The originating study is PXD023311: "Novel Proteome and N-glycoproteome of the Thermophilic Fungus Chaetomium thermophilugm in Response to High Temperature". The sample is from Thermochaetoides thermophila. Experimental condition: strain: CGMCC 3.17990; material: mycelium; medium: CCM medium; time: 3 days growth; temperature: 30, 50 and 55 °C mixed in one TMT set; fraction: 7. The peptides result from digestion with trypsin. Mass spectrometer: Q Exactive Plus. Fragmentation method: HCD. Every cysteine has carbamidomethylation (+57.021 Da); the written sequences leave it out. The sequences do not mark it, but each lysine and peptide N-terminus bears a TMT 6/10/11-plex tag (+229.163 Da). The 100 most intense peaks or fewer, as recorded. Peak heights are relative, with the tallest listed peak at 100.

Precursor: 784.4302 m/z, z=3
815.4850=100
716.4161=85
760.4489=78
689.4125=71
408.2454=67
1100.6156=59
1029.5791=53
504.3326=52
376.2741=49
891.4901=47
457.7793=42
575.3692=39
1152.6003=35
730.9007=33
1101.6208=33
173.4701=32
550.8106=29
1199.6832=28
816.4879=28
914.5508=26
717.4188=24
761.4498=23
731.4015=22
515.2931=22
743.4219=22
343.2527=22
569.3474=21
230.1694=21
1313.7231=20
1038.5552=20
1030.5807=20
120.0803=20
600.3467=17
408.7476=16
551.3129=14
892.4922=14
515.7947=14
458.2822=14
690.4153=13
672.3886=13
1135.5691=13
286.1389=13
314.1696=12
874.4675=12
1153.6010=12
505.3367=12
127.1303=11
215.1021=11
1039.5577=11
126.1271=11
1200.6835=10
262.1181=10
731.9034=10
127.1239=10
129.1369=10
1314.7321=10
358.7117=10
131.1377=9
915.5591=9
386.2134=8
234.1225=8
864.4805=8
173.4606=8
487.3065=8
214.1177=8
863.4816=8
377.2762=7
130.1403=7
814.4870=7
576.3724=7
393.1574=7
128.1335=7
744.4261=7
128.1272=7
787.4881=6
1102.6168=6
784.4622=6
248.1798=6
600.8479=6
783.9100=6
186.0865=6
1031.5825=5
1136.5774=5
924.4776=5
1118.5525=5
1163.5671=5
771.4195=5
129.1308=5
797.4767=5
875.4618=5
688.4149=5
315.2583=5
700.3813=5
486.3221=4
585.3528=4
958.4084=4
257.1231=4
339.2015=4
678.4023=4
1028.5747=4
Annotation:
mz,ion
120.08,immonium F
126.13,reporter ion
127.12,reporter ion
127.13,reporter ion
128.13,reporter ion
128.13,reporter ion
129.13,reporter ion
129.14,reporter ion
130.14,reporter ion
131.14,reporter ion
186.09,AN internal
214.12,VN internal
215.10,VD internal
230.17,whole tag
234.12,NF-CO internal
257.12,ANA internal
262.12,NF internal
286.14,VDA internal
314.17,VVD internal
315.26,a_1+
343.25,b_1+
376.27,y_1+
377.28,y_1+ 13C
393.16,NFM internal
486.32,y_2-H2O+
487.31,y_2-NH3+
504.33,y_2+
505.34,y_2+ 13C
569.35,b_3+
575.37,y_3+
576.37,y_3+ 13C
672.39,y_4-NH3+
689.41,y_4+
690.42,y_4+ 13C
716.42,b_4+
717.42,b_4+ 13C
743.42,y_5-NH3+
744.43,y_5-NH3+ 13C
760.45,y_5+
761.45,y_5+ 13C
787.49,a_5+
797.48,b_5-H2O+
815.49,b_5+
816.49,b_5+ 13C
874.47,y_6-NH3+
891.49,y_6+
892.49,y_6+ 13C
914.55,b_6+
915.56,b_6+ 13C
1029.58,b_7+
1030.58,b_7+ 13C
1031.58,b_7+ 13C2
1038.56,y_7+
1039.56,y_7+ 13C
1100.62,b_8+
1101.62,b_8+ 13C
1102.62,b_8+ 13C2
1135.57,y_8-NH3+
1136.58,y_8-NH3+ 13C
1152.60,y_8+
1153.60,y_8+ 13C
1199.68,b_9+
1200.68,b_9+ 13C
1313.72,b_10+
1314.73,b_10+ 13C
Top hit: LPEFVVDAVNFMANAQK (prob. 99%)
PTMs: only the fixed ones
Formula: C102[13C]8H173N23[15N]2O29S
Theoretical neutral mass: 2350.2761 Da
Precursor error: -3.1 ppm
Protein match: Adenylosuccinate synthetase (CTHT_0026290, G0S6I0)
Protein positions: 194-210
Protein's organism: Chaetomium thermophilum
Neutral mass: 2350.269 Da
Order not fixed by the main ion series: P2-E3